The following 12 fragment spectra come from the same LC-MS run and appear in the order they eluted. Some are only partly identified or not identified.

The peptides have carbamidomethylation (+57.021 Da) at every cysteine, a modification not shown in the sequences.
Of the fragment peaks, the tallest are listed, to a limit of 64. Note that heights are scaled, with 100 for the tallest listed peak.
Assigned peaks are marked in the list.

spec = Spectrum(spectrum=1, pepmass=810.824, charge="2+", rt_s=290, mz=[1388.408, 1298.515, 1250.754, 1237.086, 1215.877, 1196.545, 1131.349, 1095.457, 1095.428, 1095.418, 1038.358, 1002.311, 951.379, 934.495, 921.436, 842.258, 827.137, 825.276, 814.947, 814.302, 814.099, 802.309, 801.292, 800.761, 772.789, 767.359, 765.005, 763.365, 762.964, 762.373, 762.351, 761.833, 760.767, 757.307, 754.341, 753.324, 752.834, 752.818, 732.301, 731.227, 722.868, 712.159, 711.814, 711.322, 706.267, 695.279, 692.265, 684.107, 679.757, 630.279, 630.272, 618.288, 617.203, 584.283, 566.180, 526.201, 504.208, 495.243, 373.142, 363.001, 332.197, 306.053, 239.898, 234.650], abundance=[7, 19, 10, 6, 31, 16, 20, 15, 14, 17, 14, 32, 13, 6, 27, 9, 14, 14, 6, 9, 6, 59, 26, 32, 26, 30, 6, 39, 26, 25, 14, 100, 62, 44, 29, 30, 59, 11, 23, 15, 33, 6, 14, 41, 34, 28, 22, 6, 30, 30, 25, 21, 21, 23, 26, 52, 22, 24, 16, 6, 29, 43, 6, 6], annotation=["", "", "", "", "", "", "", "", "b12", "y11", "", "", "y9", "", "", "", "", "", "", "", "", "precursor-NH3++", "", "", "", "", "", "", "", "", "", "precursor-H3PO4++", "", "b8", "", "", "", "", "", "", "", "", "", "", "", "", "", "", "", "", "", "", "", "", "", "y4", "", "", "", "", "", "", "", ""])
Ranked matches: {"TYSSSGSSGGSHPSS[Phospho]R": "50%", "TYSSSGSSGGSHPS[Phospho]SR": "35%"}

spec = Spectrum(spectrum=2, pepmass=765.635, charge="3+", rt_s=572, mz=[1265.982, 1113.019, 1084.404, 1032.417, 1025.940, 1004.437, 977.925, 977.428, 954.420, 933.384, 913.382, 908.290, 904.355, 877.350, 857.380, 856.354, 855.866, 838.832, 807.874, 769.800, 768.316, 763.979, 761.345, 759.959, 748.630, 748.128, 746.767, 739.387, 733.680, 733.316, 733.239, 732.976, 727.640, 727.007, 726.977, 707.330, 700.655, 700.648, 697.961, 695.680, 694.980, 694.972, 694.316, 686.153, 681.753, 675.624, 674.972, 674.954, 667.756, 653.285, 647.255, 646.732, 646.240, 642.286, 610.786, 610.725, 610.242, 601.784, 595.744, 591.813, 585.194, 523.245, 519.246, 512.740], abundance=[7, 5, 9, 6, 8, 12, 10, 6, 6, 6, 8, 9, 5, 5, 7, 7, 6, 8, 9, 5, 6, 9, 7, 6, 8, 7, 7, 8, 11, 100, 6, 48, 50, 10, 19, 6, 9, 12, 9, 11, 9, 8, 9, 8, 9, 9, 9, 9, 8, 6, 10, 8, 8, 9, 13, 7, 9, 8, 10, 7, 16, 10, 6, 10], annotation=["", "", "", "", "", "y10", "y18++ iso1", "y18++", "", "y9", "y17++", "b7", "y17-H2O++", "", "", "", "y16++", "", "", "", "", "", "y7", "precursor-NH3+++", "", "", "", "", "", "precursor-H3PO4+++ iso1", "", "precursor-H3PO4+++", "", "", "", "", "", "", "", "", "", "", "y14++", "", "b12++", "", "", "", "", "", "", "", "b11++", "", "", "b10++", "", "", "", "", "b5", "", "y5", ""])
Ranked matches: {"S[Phospho]SSKDS[Phospho]RPSQAAGDNQGDEAK": "30%", "SS[Phospho]SKDS[Phospho]RPSQAAGDNQGDEAK": "15%", "S[Phospho]SSKDSRPS[Phospho]QAAGDNQGDEAK": "15%", "SSS[Phospho]KDS[Phospho]RPSQAAGDNQGDEAK": "15%"}

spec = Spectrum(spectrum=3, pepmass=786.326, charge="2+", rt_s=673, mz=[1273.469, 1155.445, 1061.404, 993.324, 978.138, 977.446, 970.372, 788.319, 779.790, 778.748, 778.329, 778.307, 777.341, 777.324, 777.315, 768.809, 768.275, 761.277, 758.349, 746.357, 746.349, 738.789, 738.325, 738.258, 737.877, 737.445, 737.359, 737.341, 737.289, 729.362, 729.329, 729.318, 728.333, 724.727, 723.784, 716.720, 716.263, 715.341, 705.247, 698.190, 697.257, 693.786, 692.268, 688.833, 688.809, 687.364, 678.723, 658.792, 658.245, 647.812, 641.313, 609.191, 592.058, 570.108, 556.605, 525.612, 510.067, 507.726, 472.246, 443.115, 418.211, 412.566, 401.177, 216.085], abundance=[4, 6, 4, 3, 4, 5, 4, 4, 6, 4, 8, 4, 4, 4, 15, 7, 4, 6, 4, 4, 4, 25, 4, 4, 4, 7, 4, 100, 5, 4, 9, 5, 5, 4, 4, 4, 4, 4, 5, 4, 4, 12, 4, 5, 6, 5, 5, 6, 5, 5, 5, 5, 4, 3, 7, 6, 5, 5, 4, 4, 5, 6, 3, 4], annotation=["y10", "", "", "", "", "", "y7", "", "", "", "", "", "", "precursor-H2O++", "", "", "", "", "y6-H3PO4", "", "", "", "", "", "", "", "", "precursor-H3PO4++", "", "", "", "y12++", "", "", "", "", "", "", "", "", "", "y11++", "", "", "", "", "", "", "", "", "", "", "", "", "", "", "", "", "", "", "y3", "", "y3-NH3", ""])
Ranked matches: {"NALSSENS[Phospho]RDENR": "90%"}
PTMs: phosphorylation on S8 | Chemical formula: C56H95N22O29P | Bonds covered: 5 of 12 | Residues whose order the peaks leave open: S4-E6, N7-D10, E11-R13

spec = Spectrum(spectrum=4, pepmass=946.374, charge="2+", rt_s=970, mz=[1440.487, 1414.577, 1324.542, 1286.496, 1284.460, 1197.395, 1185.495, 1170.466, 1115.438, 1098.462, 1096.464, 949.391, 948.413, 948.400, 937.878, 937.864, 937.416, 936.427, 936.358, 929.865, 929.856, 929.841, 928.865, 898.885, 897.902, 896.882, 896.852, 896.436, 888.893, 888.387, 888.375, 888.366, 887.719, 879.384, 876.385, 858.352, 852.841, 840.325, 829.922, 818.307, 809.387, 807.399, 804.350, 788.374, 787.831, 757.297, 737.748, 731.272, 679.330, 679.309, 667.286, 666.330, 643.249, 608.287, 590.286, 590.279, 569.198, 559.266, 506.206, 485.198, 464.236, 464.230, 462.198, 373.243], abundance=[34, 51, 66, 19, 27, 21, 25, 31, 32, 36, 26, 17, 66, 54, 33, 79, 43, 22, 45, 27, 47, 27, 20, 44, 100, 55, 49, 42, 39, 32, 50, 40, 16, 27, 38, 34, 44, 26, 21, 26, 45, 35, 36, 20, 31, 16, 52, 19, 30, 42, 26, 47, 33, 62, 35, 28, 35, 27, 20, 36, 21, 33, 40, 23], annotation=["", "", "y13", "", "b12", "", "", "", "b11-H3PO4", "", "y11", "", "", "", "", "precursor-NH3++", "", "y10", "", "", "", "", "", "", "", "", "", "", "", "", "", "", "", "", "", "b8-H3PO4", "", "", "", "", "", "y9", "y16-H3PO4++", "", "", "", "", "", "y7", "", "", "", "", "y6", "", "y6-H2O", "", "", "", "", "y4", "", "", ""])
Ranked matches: {"ADTS[Phospho]LNNCEGAAGSTSEK": "70%", "ADT[Phospho]SLNNCEGAAGSTSEK": "20%"}

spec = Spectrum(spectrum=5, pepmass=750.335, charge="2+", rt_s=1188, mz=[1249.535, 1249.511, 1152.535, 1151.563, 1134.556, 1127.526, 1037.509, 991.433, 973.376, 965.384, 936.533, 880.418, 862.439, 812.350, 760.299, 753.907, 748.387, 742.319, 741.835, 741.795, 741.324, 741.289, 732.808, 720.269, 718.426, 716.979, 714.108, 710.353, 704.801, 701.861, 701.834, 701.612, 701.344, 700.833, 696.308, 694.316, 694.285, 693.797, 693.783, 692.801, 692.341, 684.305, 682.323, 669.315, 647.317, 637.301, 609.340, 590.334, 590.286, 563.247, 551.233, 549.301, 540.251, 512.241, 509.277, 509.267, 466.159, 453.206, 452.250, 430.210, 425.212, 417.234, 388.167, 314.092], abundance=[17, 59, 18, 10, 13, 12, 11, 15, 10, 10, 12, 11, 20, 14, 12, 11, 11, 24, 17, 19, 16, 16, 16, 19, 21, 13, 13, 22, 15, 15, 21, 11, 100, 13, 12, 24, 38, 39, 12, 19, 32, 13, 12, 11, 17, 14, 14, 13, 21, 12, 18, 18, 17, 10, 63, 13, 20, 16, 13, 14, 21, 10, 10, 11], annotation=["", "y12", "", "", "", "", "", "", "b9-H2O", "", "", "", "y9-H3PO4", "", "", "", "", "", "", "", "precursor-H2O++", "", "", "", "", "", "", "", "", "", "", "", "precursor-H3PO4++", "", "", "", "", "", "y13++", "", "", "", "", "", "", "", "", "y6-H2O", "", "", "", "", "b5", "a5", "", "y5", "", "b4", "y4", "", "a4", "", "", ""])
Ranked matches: {"LHDSSGS[Phospho]QVGTGFK": "35%", "LHDSS[Phospho]GSQVGTGFK": "30%", "LHDSSGSQVGT[Phospho]GFK": "15%", "LHDS[Phospho]SGSQVGTGFK": "5%"}

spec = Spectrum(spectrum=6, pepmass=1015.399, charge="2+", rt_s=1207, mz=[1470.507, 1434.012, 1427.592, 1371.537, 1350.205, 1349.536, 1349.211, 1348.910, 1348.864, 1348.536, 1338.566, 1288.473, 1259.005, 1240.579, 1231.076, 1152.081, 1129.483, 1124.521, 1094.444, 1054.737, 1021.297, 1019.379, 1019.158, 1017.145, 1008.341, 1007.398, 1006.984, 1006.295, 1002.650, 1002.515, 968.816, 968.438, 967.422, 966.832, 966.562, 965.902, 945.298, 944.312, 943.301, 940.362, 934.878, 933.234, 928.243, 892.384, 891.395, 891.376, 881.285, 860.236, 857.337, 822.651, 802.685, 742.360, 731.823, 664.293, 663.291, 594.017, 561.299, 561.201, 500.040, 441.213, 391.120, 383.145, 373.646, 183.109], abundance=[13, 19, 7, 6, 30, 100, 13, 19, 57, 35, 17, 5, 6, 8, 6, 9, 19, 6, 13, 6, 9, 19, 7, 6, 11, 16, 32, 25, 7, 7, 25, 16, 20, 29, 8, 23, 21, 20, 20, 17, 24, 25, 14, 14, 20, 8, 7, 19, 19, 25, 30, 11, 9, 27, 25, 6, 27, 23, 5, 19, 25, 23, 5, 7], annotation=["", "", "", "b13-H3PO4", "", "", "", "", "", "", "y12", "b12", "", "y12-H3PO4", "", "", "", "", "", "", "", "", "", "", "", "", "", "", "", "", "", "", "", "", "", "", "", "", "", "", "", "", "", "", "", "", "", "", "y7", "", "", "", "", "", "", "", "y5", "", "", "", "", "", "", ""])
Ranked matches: {"MPCESSPPESADT[Phospho]PTSTR": "50%", "MPCESSPPES[Phospho]ADTPTSTR": "5%"}

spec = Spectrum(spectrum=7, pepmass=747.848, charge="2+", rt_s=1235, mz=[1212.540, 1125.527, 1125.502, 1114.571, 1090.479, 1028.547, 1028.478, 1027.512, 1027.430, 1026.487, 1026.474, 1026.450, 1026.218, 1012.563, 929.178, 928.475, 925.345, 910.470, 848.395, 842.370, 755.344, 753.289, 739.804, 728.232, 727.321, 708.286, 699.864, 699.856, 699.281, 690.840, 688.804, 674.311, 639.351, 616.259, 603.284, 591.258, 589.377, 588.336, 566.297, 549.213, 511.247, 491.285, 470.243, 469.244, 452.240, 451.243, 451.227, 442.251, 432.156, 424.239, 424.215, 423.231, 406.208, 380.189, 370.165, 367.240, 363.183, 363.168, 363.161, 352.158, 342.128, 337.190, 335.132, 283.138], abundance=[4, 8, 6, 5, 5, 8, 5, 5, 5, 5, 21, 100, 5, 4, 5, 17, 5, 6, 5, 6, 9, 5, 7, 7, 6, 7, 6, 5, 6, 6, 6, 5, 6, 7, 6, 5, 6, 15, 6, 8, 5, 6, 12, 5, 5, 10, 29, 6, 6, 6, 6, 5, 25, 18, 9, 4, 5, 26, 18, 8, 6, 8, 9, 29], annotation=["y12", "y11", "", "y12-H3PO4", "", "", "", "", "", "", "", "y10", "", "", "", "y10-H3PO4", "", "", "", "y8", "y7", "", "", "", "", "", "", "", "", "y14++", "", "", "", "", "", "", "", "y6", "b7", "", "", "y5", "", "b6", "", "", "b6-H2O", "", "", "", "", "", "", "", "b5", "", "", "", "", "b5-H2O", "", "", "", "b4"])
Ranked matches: {"GGPASVPSSS[Phospho]PGTSVK": "85%", "GGPASVPSS[Phospho]SPGTSVK": "10%"}
PTMs: phosphorylation on S10 | Chemical formula: C59H100N17O26P | Bonds covered: 9 of 15 | Residues whose order the peaks leave open: P3-A4, G12-K16

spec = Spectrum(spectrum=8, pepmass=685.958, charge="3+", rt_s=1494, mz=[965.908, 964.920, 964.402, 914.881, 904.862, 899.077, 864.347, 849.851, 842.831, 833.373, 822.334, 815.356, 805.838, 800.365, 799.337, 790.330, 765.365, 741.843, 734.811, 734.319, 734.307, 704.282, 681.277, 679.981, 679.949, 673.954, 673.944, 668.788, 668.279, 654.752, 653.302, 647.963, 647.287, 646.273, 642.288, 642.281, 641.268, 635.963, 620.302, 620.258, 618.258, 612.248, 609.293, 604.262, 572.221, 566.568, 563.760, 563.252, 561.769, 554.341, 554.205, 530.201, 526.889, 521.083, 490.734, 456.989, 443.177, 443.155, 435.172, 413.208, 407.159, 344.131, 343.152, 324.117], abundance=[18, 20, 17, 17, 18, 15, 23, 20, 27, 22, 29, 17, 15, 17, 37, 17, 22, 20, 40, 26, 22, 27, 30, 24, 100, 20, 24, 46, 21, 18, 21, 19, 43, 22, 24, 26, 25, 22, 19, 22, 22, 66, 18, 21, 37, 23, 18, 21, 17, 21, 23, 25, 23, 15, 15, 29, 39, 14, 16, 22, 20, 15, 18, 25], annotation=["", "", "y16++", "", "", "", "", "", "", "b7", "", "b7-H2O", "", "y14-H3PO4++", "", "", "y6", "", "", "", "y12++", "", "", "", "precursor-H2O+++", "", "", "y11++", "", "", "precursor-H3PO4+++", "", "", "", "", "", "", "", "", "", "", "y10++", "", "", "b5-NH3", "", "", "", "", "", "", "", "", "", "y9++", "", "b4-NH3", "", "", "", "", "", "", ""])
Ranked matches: {"QTETEMLY[Phospho]GSAPRT[Phospho]PSK": "50%", "QTETEMLY[Phospho]GSAPRTPS[Phospho]K": "35%"}

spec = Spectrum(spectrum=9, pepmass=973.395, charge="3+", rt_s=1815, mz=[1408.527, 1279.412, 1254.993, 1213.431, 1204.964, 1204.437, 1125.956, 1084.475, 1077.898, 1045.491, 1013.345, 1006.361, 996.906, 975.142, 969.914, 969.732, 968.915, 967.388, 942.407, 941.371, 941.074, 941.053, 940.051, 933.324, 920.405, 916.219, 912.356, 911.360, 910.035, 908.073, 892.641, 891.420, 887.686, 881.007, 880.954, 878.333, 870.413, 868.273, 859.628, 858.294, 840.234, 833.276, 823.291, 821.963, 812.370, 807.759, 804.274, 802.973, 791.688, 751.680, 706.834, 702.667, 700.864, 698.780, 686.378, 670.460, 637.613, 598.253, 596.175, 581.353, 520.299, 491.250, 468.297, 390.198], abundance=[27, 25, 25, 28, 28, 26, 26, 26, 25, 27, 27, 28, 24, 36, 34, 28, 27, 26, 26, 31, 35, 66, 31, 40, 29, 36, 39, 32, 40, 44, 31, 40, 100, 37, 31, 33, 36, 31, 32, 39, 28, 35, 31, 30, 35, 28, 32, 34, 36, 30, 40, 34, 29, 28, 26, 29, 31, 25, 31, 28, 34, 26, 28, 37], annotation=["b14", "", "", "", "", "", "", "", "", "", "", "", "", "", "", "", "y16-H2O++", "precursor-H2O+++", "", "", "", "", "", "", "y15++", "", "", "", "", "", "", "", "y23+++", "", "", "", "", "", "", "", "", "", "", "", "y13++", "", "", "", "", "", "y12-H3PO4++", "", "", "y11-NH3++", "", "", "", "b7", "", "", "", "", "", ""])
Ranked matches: {"ADAPDAGAQS[Phospho]DSELPS[Phospho]YHQNDVSLDR": "30%", "ADAPDAGAQSDS[Phospho]ELPS[Phospho]YHQNDVSLDR": "10%", "ADAPDAGAQS[Phospho]DSELPSYHQNDVS[Phospho]LDR": "5%", "ADAPDAGAQS[Phospho]DSELPSY[Phospho]HQNDVSLDR": "5%"}

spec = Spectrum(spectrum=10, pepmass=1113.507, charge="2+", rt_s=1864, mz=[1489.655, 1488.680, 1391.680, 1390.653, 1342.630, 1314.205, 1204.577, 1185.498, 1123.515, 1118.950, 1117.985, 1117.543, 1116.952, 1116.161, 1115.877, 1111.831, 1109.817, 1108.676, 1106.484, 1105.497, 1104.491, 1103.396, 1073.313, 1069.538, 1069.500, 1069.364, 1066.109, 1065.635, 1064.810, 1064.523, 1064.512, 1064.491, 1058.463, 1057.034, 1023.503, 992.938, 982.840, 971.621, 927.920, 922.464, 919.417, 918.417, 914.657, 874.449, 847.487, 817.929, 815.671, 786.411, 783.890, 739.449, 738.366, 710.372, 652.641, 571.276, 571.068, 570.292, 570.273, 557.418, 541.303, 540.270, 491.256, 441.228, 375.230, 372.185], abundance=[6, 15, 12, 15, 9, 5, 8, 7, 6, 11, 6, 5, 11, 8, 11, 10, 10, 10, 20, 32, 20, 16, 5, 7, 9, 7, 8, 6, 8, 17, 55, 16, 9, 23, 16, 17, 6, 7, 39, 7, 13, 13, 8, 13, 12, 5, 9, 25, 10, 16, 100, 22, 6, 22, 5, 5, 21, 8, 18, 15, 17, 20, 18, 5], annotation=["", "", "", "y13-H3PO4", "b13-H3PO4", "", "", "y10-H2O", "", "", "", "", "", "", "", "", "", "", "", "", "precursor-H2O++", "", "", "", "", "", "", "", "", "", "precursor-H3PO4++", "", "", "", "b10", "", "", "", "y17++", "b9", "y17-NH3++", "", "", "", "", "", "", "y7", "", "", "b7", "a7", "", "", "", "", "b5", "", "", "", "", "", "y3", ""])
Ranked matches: {"LEEPTPAPSTSYS[Phospho]PQADSLR": "85%", "LEEPTPAPSTS[Phospho]YSPQADSLR": "5%"}
PTMs: phosphorylation on S13 | Chemical formula: C92H145N24O38P | Bonds covered: 7 of 19 | Residues whose order the peaks leave open: L1-E3, P4-T5, P6-A7, P8-S9, S11-S13, P14-D17, S18-R20

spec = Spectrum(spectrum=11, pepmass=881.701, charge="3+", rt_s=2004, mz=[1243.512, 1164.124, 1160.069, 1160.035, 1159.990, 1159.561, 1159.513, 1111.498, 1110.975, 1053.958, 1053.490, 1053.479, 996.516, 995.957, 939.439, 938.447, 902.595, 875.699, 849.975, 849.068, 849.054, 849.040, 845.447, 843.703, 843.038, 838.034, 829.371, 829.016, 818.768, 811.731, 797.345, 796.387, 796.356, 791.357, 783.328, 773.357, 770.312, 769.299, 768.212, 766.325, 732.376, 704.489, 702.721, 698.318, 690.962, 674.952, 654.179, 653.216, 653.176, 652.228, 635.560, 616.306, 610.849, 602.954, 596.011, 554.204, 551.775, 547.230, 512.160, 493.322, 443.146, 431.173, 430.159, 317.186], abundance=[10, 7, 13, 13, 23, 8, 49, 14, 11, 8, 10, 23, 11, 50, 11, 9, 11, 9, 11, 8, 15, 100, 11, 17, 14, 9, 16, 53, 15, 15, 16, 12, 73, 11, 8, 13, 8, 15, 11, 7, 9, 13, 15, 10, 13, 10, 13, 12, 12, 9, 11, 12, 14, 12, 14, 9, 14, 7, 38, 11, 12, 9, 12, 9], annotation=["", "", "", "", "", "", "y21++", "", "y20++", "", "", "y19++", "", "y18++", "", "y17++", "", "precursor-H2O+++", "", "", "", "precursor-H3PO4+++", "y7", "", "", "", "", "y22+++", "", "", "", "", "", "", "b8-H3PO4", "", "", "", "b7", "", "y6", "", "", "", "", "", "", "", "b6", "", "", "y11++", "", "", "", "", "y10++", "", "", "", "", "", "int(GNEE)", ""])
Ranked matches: {"SAS[Phospho]PDDDLGSSNWEAADLGNEERK": "50%", "S[Phospho]ASPDDDLGSSNWEAADLGNEERK": "35%"}

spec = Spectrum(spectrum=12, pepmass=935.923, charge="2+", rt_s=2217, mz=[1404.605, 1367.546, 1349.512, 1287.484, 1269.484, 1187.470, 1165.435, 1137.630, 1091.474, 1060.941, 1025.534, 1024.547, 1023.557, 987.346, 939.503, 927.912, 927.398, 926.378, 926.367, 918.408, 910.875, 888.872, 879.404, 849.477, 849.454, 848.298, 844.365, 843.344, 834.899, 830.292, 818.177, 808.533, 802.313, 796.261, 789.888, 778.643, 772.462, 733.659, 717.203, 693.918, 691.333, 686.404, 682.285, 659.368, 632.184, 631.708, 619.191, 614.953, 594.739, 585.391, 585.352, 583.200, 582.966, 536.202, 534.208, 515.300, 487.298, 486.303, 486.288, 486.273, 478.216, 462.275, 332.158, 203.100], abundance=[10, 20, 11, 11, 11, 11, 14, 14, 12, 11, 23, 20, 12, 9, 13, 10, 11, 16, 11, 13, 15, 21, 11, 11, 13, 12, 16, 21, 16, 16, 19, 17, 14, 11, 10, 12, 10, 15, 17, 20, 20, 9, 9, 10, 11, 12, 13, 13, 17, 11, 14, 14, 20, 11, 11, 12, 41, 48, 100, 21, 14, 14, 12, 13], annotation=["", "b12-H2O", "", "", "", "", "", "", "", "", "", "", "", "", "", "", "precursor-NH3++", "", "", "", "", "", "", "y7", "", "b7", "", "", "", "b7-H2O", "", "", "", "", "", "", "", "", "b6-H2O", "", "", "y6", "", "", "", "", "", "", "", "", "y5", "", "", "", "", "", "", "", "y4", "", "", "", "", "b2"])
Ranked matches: {"TTY[Phospho]DSSLSSYTVPLEK": "65%", "TTYDS[Phospho]SLSSYTVPLEK": "10%", "TTYDSS[Phospho]LSSYTVPLEK": "10%"}

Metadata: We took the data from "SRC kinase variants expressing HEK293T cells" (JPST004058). Species: Homo sapiens. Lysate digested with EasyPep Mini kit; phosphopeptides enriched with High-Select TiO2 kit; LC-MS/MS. The digestion used trypsin.